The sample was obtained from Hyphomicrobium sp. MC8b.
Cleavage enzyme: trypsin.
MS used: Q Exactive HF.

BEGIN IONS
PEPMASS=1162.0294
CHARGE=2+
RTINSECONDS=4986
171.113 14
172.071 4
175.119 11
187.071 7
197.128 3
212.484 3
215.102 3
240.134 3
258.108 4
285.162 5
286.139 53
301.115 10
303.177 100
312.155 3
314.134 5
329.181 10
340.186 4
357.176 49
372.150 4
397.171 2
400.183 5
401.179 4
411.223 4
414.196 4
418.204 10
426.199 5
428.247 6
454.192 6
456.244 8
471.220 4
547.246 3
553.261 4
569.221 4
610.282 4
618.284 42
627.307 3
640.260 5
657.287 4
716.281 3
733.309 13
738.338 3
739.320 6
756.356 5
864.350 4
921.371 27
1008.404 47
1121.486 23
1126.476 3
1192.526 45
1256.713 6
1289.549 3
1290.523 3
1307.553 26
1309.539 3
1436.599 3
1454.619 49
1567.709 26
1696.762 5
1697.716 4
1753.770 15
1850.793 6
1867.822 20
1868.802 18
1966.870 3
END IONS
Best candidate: AVDAVNGEIFDALAGM(+15.99)DAEDQR [almost certain]
Modifications: oxidation on M16; Theoretical neutral mass: 2322.0434 Da; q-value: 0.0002; Measured neutral mass: 2322.044 Da; Order not shown by the fragments: A1-V2, A14-M16
Fragment ions:
171.113: b(2)
172.071: int(NG)
175.119: y(1)
187.071: int(DA)
215.102: int(VD)
286.139: b(3)
301.115: int(NGE)
303.177: y(2)
329.181: a(4)
357.176: b(4)
400.183: int(DAVN)
401.179: y(3)-17
414.196: int(NGEI)
418.204: y(3)
428.247: a(5)
456.244: b(5)
547.246: y(4)
553.261: b(6)-17
610.282: b(7)-17
618.284: y(5)
627.307: b(7)
716.281: y(6)-17
733.309: y(6)
738.338: b(8)-18
739.320: b(8)-17
756.356: b(8)
1008.404: y(9)
1121.486: y(10)
1192.526: y(11)
1289.549: y(12)-18
1290.523: y(12)-17
1307.553: y(12)
1436.599: y(13)-18
1454.619: y(13)
1567.709: y(14)
1753.770: y(16)
1850.793: y(17)-17
1867.822: y(17)
1966.870: y(18)